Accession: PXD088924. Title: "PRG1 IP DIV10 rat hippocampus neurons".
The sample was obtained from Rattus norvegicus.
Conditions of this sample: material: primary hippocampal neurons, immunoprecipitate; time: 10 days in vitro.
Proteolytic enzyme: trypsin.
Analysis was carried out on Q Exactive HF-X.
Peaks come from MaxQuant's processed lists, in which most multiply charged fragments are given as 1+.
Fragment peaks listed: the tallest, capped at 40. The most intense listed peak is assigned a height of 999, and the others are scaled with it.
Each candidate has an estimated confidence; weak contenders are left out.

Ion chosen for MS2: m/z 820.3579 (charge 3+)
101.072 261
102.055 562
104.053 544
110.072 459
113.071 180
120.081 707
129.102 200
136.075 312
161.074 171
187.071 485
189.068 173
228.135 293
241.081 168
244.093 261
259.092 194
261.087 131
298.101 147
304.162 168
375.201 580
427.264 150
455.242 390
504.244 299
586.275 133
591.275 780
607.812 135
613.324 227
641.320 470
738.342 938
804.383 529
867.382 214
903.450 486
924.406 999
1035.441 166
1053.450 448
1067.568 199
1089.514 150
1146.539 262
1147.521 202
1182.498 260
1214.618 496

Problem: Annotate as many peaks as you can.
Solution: 102.055 imm(E); 104.053 imm(M); 110.072 imm(H); 120.081 imm(F); 136.075 imm(Y); 161.074 int. GM-CO; 187.071 int. GE; 189.068 int. GM; 241.081 int. EE-H2O; 244.093 int. GEG; 259.092 int. EE; 304.162 y2; 375.201 y3; 455.242 b4; 504.244 y4; 586.275 int. VHWY; 591.275 y5; 613.324 a5; 641.320 b5; 738.342 y6; 804.383 b6; 867.382 y7; 903.450 b7; 924.406 y8; 1035.441 y9-H2O; 1053.450 y9; 1089.514 b9; 1146.539 b10; 1182.498 y10

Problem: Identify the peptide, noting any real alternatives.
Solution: AFVHWYVGEGMEEGEFSEARE
Reliability: very strong, 99%

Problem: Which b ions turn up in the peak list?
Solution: b4, b5, b6, b7, b9 and b10.

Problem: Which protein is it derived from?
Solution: Tubulin alpha-8 chain (Tuba8, Q6AY56), residues 403 to 423 (other genes whose proteins hold it: 9).

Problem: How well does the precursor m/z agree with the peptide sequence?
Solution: The m/z calculates to 820.3585, so the error is -0.7 ppm.